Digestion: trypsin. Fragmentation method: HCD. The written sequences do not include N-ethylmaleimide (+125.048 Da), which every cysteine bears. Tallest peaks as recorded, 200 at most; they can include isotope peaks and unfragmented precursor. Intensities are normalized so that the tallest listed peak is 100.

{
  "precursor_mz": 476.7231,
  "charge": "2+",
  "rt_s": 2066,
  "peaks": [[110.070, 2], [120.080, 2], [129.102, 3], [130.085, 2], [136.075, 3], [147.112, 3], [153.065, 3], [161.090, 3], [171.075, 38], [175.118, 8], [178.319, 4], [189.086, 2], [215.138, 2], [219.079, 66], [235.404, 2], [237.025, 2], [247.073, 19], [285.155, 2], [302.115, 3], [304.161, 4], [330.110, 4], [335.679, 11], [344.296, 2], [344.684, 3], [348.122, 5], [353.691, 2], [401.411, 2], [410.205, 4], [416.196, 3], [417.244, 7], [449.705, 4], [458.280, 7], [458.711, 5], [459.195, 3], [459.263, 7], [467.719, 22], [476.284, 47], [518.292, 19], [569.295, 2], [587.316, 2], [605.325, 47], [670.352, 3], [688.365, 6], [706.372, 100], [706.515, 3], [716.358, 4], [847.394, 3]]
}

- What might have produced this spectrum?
  DMTSTLER (confident, 99%)

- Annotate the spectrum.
  161.090 is int(TS-CO) | 171.075 is int(TS-H2O) | 175.118 is y1+ | 189.086 is int(TS) | 215.138 is int(TL) | 219.079 is a2+ | 247.073 is b2+ | 304.161 is y2+ | 330.110 is b3-H2O+ | 344.684 is y6-H2O++ | 348.122 is b3+ | 353.691 is y6++ | 410.205 is y7-H2O++ | 417.244 is y3+ | 467.719 is precursor-H2O++ | 518.292 is y4+ | 587.316 is y5-H2O+ | 605.325 is y5+ | 688.365 is y6-H2O+ | 706.372 is y6+

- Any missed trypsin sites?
  Missed sites: 0.

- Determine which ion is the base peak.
  m/z 706.372 is due to y6+, that is, the last 6 residues (TSTLER), charge 1+.